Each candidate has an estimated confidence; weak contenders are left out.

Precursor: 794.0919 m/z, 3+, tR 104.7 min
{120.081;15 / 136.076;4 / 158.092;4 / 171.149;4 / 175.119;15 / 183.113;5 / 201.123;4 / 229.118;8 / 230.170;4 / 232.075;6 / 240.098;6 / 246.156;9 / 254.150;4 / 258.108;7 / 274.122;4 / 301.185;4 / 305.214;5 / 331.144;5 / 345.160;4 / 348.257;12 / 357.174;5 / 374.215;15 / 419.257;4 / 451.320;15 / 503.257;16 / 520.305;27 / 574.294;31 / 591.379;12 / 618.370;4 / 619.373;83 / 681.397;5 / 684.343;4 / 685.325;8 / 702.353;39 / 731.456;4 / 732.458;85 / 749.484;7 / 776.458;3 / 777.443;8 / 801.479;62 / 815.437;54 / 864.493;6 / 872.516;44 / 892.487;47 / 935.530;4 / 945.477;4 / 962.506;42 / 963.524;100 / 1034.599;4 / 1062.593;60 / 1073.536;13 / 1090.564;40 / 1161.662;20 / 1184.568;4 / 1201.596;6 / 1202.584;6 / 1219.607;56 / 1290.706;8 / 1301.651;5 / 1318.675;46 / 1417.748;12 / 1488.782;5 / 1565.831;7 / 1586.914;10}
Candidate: [TMTpro]-NTVLC[Carbamidomethyl]AVVEQFLQAEQAR
ID confidence: near certain, 99%
Formula: C97[13C]7H171N27[15N]2O32S | Calculated monoisotopic mass: 2379.2541 Da | Intensity explained: 83% | From protein: E3 ubiquitin/ISG15 ligase TRIM25 (Trim25, Q6P7B3) | Taxon: Rattus norvegicus
Assigned peaks:
- y1, 175.119
- y2, 246.156
- y3, 374.215
- y4, 503.257
- y5, 574.294
- y6, 702.353
- y7, 815.437
- y8, 962.506
- y9, 1090.564
- y10, 1219.607
- y11, 1318.675
- y12, 1417.748
- y13, 1488.782
- b1, 419.257
- b2, 520.305
- b3, 619.373
- b4, 732.458
- b5, 892.487
- b6, 963.524
- b7, 1062.593
- b8, 1161.662
- b9, 1290.706
- b11, 1565.831
- y1-NH3, 158.092
- y6-H2O, 684.343
- y6-NH3, 685.325
- y8-NH3, 945.477
- y9-NH3, 1073.536
- y10-H2O, 1201.596
- y10-NH3, 1202.584
- y11-NH3, 1301.651
- a3, 591.379
- a5, 864.493
- a6, 935.530
- a7, 1034.599
- TV-H2O internal, 183.113
- TV internal, 201.123
- VE internal, 229.118
- C[Carbamidomethyl]A internal, 232.075
- EQ-H2O internal, 240.098
- EQ internal, 258.108
- LC[Carbamidomethyl] internal, 274.122
- C[Carbamidomethyl]AV internal, 331.144
- LC[Carbamidomethyl]A internal, 345.160
- VEQ internal, 357.174
- imm F, 120.081
- tag ion, 305.214

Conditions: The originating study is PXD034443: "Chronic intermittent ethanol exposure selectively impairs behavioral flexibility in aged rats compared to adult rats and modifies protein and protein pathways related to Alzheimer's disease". The analysed material came from Rattus norvegicus. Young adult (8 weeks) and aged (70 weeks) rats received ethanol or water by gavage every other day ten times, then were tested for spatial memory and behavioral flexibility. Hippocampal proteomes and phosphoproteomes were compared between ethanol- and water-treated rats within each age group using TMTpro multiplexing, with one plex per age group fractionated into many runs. Proteins were cut into peptides with trypsin. Mass spectrometer: Q Exactive HF.